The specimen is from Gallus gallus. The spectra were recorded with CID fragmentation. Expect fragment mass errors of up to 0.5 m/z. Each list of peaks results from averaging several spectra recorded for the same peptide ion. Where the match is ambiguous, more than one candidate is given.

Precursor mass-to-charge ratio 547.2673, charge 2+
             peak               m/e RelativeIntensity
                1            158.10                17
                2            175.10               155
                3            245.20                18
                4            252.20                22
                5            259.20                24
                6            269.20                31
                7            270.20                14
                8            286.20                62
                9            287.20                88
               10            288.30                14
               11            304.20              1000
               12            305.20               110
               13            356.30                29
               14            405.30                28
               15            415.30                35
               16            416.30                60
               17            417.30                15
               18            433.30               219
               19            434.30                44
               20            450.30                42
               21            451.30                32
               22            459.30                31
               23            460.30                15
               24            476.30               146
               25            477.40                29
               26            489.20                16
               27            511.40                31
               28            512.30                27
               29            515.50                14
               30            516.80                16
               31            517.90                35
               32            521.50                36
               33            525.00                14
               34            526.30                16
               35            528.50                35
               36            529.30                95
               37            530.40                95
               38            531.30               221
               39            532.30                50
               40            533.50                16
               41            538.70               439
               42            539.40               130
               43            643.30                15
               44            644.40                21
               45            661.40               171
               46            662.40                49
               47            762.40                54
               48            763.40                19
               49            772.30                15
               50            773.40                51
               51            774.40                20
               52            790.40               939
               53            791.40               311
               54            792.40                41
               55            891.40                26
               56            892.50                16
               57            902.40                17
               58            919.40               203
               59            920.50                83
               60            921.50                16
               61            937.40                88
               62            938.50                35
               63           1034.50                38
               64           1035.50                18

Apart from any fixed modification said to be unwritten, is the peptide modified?
The answer is no.

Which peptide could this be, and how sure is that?
RFEDLEER
Conf.: very strong

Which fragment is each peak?
175.10 is y1, 287.20 is b2-NH3 or y2-NH3, 304.20 is y2 or b2, 405.30 is a3, 433.30 is b3 or y3, 529.30 is y4-NH3, 530.40 is b4-H2O, 531.30 is b4-NH3, 532.30 is b4-NH3 13C, 538.70 is prec-H2O^2+, 661.40 is y5 or b5, 762.40 is a6, 790.40 is y6, 791.40 is y6 13C, 919.40 is b7, 920.50 is b7 13C, 937.40 is y7, 938.50 is y7 13C

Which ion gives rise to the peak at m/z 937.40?
Peak m/z 937.40 -> y7: the last 7 residues (FEDLEER), charge 1+.